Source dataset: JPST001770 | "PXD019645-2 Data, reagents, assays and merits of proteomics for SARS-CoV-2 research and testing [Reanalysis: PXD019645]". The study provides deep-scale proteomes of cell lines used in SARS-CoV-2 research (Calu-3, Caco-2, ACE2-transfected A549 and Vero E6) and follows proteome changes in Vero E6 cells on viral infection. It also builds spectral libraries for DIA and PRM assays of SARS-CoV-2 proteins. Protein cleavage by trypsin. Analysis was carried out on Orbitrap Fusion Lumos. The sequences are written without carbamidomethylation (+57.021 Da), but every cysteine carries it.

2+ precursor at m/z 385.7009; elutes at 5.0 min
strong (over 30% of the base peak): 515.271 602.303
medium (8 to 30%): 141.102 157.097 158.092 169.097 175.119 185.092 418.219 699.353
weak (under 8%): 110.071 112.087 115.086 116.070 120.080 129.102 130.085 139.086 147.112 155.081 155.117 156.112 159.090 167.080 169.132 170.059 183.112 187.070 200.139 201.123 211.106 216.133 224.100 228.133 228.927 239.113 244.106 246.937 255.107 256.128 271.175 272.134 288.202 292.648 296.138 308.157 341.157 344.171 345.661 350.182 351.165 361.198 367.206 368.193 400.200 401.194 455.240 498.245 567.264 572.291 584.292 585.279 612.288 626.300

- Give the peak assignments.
  175.119: y1 +R | 361.198: y2 +W | 418.219: y3 +G | 515.271: y4 +P | 602.303: y5 +S | 699.353: y6 +P | 350.182: y6(2+) | 169.097: b2 +AP | 256.128: b3 +S | 158.092: y1-NH3 | 344.171: y2-NH3 | 401.194: y3-NH3 | 498.245: y4-NH3 | 584.292: y5-H2O | 585.279: y5-NH3 | 292.648: y5-H2O(2+) | 141.102: a2 | 228.133: a3 | 155.081: internal-PG | 157.097: internal-PS-CO | 167.080: internal-PS-H2O | 185.092: internal-PS | 244.106: internal-GW | 341.157: internal-PGW | 112.087: imm. R-NH3 | 159.090: imm. W

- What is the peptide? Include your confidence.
  APSPGWR
Certainty: very strong
Could also be: n/a

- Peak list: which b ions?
  b2 and b3.